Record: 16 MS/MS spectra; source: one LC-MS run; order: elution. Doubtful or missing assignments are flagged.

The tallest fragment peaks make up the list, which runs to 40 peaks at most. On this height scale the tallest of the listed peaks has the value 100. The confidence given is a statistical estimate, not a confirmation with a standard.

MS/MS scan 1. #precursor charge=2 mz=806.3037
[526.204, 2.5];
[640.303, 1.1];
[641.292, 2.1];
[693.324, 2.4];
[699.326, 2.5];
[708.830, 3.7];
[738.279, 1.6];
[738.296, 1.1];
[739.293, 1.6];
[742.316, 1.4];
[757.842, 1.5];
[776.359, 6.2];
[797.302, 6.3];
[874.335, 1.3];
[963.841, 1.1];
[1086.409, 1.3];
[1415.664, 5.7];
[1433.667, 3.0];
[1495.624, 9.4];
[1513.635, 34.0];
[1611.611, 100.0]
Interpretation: HFRHDT[Phospho]PDSS[Phospho]PR, 0.70 or HFRHDT[Phospho]PDS[Phospho]SPR, 0.20
Same sequence; the site is what is uncertain.
Observed mass: 1610.593 Da
What each peak is (best match):
mz,ion
526.20,y4
640.30,y6-98
693.32,b5
738.28,y6
776.36,b6-98
797.30,precursor-18^2
874.34,b6
1086.41,b8
1611.61,precursor

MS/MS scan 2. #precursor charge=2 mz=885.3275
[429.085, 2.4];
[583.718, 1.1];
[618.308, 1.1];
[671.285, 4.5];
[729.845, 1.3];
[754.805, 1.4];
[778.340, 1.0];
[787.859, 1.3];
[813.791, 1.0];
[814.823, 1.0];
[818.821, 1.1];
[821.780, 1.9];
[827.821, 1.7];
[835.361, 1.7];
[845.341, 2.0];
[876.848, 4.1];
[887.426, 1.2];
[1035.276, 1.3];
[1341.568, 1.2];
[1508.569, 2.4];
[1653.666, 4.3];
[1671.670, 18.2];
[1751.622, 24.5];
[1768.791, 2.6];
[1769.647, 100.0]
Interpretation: C[Carbamidomethyl]TS[Phospho]PRSS[Phospho]DTEENVK, 0.25 or C[Carbamidomethyl]TS[Phospho]PRS[Phospho]SDTEENVK, 0.20 or C[Carbamidomethyl]TS[Phospho]PRSSDT[Phospho]EENVK, 0.15
Same sequence; the site is what is uncertain.
Observed mass: 1768.640 Da
What each peak is (best match):
mz,ion
429.09,b3
618.31,y5
671.29,y11^2
1341.57,y11
1508.57,y12
1769.65,precursor

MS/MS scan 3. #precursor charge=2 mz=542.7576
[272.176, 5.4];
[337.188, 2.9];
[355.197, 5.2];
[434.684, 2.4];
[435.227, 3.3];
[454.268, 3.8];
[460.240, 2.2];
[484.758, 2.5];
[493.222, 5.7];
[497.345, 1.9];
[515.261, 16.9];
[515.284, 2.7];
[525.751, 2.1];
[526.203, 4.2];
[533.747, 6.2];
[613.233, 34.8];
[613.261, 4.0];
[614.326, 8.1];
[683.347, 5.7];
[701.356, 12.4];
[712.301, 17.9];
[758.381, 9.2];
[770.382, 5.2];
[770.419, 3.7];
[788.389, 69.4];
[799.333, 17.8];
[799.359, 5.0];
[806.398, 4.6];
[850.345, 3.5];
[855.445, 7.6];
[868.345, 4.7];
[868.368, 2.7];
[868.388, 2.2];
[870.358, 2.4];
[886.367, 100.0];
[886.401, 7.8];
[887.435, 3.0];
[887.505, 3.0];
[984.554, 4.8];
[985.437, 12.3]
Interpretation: VVSSVSSS[Phospho]PR, 0.85 or VVSSVSS[Phospho]SPR, 0.15
Same sequence; the site is what is uncertain.
Modifications: phosphorylation on S8
Theoretical neutral mass: 1083.4962 Da
Observed mass: 1083.501 Da
What each peak is (best match):
mz,ion
272.18,y2
355.20,b4-18
434.68,y8-18^2
454.27,b5-18
493.22,y9^2
515.26,y5-98
526.20,y4
533.75,precursor-18^2
613.23,y5
614.33,y6-98
701.36,y7-98
712.30,y6
788.39,y8-98
799.33,y7
868.35,y8-18
886.37,y8
985.44,y9

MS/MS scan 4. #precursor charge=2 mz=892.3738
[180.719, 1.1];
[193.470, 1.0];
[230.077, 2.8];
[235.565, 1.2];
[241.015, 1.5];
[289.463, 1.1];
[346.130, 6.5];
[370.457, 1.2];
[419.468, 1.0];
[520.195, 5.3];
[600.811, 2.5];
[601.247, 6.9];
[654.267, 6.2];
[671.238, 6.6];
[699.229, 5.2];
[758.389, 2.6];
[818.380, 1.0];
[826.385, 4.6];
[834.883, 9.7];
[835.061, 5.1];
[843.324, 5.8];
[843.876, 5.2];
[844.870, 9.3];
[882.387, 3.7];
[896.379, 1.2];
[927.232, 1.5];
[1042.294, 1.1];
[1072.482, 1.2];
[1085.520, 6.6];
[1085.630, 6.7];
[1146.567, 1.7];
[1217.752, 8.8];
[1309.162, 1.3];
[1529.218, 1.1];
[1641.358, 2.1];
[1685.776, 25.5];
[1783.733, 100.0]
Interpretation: TEDS[Phospho]SVPETPDNERK, 0.30 or TEDSS[Phospho]VPETPDNERK, 0.20 or T[Phospho]EDSSVPETPDNERK, 0.05
Same sequence; the site is what is uncertain.
Observed mass: 1782.733 Da
What each peak is (best match):
mz,ion
346.13,b3
601.25,b6-98
699.23,b6
758.39,y6
1085.52,y9
1783.73,precursor

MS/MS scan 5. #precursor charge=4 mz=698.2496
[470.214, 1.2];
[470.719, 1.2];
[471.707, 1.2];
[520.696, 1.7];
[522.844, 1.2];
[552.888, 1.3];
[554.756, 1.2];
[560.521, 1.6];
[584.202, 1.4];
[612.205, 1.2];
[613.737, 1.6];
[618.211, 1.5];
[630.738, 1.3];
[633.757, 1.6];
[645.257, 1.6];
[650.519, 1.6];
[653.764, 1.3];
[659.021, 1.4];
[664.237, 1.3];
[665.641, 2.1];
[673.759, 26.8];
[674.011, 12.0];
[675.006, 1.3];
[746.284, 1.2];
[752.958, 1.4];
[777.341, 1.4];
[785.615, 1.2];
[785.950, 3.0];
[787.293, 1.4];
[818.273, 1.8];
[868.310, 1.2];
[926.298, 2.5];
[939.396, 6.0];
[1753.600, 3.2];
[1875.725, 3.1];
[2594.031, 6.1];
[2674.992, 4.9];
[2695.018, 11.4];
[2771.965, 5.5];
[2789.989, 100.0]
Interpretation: RNS[Phospho]DRSEDGYHS[Phospho]DGDYGEHDYR, 0.40 or RNSDRS[Phospho]EDGYHS[Phospho]DGDYGEHDYR, 0.40
Same sequence; the site is what is uncertain.
Observed mass: 2788.969 Da
What each peak is (best match):
mz,ion
471.71,b8-98^2
520.70,b8^2
560.52,b13^3
584.20,y14^3
613.74,y10^2
630.74,b10^2
673.76,precursor-98^4
674.01,precursor-98^4 isotope
818.27,b20^3
926.30,b15^2
939.40,y7
1753.60,b15-98
2789.99,precursor

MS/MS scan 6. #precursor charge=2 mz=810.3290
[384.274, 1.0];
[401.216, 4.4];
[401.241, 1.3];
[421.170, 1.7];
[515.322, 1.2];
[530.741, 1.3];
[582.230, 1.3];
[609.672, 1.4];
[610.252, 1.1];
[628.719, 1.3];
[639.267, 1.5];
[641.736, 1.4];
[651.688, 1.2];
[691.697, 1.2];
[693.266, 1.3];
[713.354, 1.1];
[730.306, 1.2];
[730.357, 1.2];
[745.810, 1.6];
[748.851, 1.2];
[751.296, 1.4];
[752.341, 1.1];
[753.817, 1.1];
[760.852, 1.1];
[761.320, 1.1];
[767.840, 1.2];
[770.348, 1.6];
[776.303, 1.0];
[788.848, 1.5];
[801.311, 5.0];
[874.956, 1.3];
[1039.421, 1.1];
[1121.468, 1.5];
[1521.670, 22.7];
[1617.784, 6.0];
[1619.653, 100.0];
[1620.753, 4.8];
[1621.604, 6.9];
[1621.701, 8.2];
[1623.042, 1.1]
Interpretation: NYC[Carbamidomethyl]SLRDET[Phospho]PER, 0.60
Observed mass: 1618.643 Da
What each peak is:
mz,ion
401.22,y3
582.23,y4
693.27,y5-18
801.31,precursor-18^2
1121.47,b9-98
1619.65,precursor

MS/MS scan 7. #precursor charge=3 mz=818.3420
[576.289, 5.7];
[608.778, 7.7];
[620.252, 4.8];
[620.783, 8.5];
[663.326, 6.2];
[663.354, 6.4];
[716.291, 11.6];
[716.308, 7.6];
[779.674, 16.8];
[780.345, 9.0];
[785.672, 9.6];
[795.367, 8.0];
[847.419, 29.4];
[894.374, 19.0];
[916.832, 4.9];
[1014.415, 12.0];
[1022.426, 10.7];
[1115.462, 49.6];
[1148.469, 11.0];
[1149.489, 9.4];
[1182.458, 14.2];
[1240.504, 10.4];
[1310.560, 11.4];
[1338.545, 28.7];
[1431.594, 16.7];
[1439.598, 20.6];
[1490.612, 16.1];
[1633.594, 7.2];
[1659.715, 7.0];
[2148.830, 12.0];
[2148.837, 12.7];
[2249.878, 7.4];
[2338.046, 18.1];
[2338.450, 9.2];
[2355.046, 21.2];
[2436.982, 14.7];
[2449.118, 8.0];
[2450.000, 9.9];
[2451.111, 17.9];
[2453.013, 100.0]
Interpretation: RQDS[Phospho]DLVQC[Carbamidomethyl]GVTS[Phospho]PSSAEATGK, 0.95
Modifications: phosphorylation on S4, carbamidomethylation on C9 and phosphorylation on S13
Theoretical neutral mass: 2451.9979 Da
Observed mass: 2452.004 Da
What each peak is:
mz,ion
576.29,y6
620.25,b10^2
620.78,b11-98^2
663.33,y7
716.29,y14^2
785.67,precursor-98^3
847.42,y9
894.37,b7
1014.42,y10
1022.43,b8
1115.46,y11
1182.46,b9
1310.56,a11
1338.55,b11
1431.59,y14
1439.60,b12
2148.83,b19
2249.88,b20
2453.01,precursor

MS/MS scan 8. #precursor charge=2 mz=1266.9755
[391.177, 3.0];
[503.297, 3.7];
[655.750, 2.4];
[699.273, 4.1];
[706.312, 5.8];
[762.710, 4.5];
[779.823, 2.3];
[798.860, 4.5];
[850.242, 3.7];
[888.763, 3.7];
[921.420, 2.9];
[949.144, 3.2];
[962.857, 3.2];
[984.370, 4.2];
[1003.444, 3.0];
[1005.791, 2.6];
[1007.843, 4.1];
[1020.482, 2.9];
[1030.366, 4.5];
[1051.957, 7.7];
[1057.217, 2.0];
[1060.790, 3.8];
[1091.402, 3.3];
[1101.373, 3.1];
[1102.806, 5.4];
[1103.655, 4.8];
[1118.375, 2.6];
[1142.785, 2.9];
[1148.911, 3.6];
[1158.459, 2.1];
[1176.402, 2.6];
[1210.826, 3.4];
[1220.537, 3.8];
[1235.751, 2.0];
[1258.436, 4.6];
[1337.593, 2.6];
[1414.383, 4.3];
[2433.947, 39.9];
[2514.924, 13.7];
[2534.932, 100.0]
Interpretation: NNVTNYNTVVETNS[Phospho]DS[Phospho]DDEDK, 0.40 or NNVTNYNTVVET[Phospho]NSDS[Phospho]DDEDK, 0.25 or NNVTNYNTVVET[Phospho]NS[Phospho]DSDDEDK, 0.20
Same sequence; the site is what is uncertain.
Observed mass: 2531.936 Da
What each peak is (best match):
mz,ion
391.18,y3
706.31,b6
921.42,b8
1003.44,b9-17
1020.48,b9
1258.44,precursor-17^2
1414.38,y11

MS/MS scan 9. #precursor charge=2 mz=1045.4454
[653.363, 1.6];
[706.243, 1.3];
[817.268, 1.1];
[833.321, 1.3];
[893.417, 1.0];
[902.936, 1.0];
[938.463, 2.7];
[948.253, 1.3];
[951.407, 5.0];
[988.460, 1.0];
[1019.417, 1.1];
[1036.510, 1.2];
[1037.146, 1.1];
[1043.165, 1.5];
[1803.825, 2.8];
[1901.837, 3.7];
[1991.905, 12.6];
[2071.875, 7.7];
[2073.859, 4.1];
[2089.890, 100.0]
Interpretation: STPS[Phospho]HGSVSSLNSTGSLS[Phospho]PK, 0.20 or STPSHGS[Phospho]VSSLNSTGSLS[Phospho]PK, 0.10
Same sequence; the site is what is uncertain.
Observed mass: 2088.876 Da
What each peak is (best match):
mz,ion
833.32,b8
951.41,y18^2
1803.83,y18-98
1901.84,y18
2089.89,precursor

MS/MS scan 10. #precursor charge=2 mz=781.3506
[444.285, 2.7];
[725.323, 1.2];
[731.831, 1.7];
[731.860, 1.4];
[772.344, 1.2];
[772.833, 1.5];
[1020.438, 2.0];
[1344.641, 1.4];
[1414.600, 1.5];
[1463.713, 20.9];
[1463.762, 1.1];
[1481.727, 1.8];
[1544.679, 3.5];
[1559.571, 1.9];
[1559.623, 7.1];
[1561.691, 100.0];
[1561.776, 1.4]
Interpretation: FLMEC[Carbamidomethyl]RNS[Phospho]PVTK, 0.90
Modifications: carbamidomethylation on C5 and phosphorylation on S8
Theoretical neutral mass: 1560.6830 Da
Observed mass: 1560.687 Da
What each peak is:
mz,ion
444.29,y4
725.32,y6
772.34,precursor-18^2
772.83,precursor-17^2
1020.44,b8-98
1414.60,y11
1561.69,precursor

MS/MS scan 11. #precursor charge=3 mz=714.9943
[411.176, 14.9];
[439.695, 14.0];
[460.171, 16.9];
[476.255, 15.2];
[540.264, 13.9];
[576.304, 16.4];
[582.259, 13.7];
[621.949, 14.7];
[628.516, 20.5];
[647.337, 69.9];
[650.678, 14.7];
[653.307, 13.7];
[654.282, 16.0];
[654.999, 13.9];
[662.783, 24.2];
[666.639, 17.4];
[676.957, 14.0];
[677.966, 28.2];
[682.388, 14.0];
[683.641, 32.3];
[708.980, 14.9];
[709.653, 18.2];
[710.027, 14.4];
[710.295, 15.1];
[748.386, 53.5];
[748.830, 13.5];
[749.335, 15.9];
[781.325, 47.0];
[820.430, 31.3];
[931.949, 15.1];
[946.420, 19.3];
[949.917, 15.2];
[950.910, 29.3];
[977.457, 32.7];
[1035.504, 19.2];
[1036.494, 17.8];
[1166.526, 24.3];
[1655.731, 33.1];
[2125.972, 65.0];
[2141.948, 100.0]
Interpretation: RSLS[Phospho]EQPVMDTATATEQAK, 0.50 or RS[Phospho]LSEQPVMDTATATEQAK, 0.35
Same sequence; the site is what is uncertain.
Observed mass: 2141.961 Da
What each peak is (best match):
mz,ion
439.70,b7^2
576.30,y5
647.34,y6
654.28,b11-17^2
662.78,b11^2
708.98,precursor-18^3
748.39,y7
748.83,b13^2
749.34,b13^2 isotope
781.33,b6
977.46,b8
1035.50,y10
1166.53,y11

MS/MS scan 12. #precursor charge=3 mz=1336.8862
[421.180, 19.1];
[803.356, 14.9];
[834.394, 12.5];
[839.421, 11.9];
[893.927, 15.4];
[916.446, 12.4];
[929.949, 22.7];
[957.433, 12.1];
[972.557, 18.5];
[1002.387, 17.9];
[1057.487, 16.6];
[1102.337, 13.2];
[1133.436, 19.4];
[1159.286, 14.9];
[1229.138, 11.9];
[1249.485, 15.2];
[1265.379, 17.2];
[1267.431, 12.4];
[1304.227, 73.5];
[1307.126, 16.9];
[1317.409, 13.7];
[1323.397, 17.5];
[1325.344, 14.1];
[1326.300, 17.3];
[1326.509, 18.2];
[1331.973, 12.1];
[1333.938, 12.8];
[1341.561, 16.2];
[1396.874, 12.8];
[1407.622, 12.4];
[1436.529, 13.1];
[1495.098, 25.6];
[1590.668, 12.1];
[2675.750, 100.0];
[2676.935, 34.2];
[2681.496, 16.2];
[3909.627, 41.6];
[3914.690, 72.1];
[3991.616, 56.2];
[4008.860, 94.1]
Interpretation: no confident match
Observed mass: 4007.637 Da

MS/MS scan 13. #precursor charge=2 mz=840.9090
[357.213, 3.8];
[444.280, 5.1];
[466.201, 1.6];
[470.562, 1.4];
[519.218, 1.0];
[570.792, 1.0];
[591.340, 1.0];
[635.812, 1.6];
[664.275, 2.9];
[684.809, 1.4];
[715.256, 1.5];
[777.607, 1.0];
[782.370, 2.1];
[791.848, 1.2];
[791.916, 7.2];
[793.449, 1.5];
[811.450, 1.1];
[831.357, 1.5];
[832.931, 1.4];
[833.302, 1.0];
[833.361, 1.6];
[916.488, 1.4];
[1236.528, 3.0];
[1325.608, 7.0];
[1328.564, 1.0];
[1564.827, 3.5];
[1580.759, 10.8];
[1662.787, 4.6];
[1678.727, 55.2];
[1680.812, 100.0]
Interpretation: KIDPSSS[Phospho]LEAEPLSK, 0.20 or KIDPS[Phospho]SSLEAEPLSK, 0.20 or KIDPSS[Phospho]SLEAEPLSK, 0.20
Same sequence; the site is what is uncertain.
Observed mass: 1679.803 Da
What each peak is (best match):
mz,ion
357.21,b3
444.28,y4
791.92,precursor-98^2
1680.81,precursor

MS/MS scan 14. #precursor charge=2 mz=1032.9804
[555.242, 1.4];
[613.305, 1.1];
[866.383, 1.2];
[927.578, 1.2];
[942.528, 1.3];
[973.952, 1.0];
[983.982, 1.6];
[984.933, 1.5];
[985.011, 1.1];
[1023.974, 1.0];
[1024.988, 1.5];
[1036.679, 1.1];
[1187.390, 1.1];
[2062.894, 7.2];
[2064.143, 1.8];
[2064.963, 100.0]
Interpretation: RASPNSDDT[Phospho]VLSPQELQK, 0.30 or RAS[Phospho]PNSDDTVLSPQELQK, 0.15 or RASPNSDDTVLS[Phospho]PQELQK, 0.10
Same sequence; the site is what is uncertain.
Observed mass: 2063.946 Da
What each peak is (best match):
mz,ion
613.31,b6
942.53,y8
983.98,precursor-98^2
1023.97,precursor-18^2
2064.96,precursor

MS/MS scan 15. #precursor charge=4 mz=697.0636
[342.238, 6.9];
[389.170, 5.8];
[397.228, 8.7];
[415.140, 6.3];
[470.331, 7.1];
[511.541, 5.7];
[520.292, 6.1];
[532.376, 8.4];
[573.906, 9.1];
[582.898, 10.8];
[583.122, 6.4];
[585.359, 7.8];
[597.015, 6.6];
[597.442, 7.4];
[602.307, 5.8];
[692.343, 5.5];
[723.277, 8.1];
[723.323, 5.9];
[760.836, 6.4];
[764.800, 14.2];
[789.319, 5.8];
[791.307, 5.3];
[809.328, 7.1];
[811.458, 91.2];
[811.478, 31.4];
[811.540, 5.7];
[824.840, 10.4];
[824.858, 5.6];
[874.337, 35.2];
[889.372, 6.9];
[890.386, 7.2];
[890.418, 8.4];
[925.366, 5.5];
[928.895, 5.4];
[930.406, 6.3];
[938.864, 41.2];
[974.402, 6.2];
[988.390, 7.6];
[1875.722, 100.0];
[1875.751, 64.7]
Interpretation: RKVS[Phospho]GDSS[Phospho]HTETTAEEVPEDPLLK, 0.25 or RKVS[Phospho]GDS[Phospho]SHTETTAEEVPEDPLLK, 0.25 or RKVS[Phospho]GDSSHT[Phospho]ETTAEEVPEDPLLK, 0.10 or RKVS[Phospho]GDSSHTET[Phospho]TAEEVPEDPLLK, 0.05
Same sequence; the site is what is uncertain.
Observed mass: 2784.225 Da
What each peak is (best match):
mz,ion
397.23,y7-18^2
470.33,y4
520.29,y9^2
582.90,b15^3
585.36,y5
723.28,b12^2
723.32,b6
764.80,b13-18^2
809.33,b14^2
811.46,y7
824.86,b15-98^2
889.37,b16-98^2
1875.72,b16

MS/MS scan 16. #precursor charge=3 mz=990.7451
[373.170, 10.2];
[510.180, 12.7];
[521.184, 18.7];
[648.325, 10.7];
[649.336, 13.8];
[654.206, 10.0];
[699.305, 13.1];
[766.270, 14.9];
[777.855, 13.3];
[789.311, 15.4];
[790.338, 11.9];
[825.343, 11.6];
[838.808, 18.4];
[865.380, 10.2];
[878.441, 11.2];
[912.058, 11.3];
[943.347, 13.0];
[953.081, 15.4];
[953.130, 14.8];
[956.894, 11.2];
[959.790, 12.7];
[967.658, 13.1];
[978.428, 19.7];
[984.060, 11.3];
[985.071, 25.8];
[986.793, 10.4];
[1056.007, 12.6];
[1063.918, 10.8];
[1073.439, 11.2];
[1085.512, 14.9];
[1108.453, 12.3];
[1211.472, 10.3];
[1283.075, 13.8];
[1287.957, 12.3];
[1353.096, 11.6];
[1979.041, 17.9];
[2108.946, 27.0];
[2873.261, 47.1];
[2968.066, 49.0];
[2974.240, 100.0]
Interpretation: LSEERTEDTDC[Carbamidomethyl]DGS[Phospho]PLPEYFTEATK, 0.25 or LS[Phospho]EERTEDTDC[Carbamidomethyl]DGSPLPEYFTEATK, 0.15 or LSEERTEDT[Phospho]DC[Carbamidomethyl]DGSPLPEYFTEATK, 0.10 or LSEERT[Phospho]EDTDC[Carbamidomethyl]DGSPLPEYFTEATK, 0.05
Same sequence; the site is what is uncertain.
Observed mass: 2969.213 Da
What each peak is (best match):
mz,ion
648.33,y11^2
789.31,b14-98^2
943.35,b16^2
985.07,precursor-17^3
1085.51,y9
1211.47,b20^2

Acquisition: Species of origin: Homo sapiens. The sample: strain: HEK293T; material: cell lysate; extract: TiO2 phosphopeptide enrichment; genotype: GFP only (control). Peptides were generated by digestion with trypsin.